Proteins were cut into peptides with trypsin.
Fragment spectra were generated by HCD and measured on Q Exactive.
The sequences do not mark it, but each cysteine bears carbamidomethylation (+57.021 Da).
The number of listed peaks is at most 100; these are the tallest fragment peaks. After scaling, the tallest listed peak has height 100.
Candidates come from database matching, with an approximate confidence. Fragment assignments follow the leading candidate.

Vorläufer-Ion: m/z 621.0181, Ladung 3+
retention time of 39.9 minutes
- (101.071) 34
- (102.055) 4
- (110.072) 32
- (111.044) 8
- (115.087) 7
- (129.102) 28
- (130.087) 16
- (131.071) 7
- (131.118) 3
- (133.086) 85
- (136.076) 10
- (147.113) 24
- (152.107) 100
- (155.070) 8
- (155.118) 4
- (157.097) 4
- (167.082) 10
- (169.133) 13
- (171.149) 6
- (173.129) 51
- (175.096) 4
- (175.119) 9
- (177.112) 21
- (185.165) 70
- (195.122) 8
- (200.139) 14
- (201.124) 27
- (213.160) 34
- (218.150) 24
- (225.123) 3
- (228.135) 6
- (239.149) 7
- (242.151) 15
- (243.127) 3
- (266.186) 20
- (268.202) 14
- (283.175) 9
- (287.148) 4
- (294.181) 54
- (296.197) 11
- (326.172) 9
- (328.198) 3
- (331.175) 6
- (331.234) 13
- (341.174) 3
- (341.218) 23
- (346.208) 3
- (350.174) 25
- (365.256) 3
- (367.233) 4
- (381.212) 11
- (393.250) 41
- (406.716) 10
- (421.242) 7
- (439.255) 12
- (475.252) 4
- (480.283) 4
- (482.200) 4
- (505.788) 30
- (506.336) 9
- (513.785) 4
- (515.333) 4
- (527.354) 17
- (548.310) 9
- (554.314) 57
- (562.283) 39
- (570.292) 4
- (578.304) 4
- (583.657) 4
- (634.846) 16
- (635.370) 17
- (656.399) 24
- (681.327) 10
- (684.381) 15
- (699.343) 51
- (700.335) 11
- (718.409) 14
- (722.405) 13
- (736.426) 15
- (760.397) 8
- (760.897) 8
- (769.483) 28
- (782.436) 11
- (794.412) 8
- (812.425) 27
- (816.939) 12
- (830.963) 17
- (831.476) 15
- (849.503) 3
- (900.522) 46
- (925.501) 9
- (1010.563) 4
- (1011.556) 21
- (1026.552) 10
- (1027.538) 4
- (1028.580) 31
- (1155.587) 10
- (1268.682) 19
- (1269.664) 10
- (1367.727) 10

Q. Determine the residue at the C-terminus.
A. Residue: lysine (K).

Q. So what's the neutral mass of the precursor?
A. That works out to 1860.032 Da: (m/z − 1.00728) × 3.

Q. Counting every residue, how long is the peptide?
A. Peptide length = 16 residues.

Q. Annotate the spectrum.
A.
ion	m/z
y1 +K	147.113
y2 +A	218.150
y3 +Q	346.208
y4 +E	475.252
y5 +S	562.283
y6 +H	699.343
y6(2+)	350.174
y7 +L	812.425
y7(2+)	406.716
y8 +I	925.501
y9 +T	1026.552
y9(2+)	513.785
y10 +E	1155.587
y10(2+)	578.304
y11 +L	1268.682
y11(2+)	634.846
y12(2+) +V	684.381
y13(2+) +K[+68.0262]	782.436
y14(2+) +P	830.963
y14(3+)	554.314
b2 +IS	201.124
y1-H2O	129.102
y1-NH3	130.087
y2-H2O	200.139
y3-H2O	328.198
y6-H2O	681.327
y6-H2O(2+)	341.174
y7-H2O	794.412
a2	173.129
SPK[+68.0262] internal	381.212
PK[+68.0262]V internal	393.250
SPK[+68.0262]V internal	480.283
HSEQ internal	482.200
PK[+68.0262]VL internal	506.336
PK[+68.0262]VLET internal	736.426
immonium Q	101.071
immonium E	102.055
immonium H	110.072

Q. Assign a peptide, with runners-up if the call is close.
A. {"ISPK[+68.0262]VLETILHSEQAK": 0.99}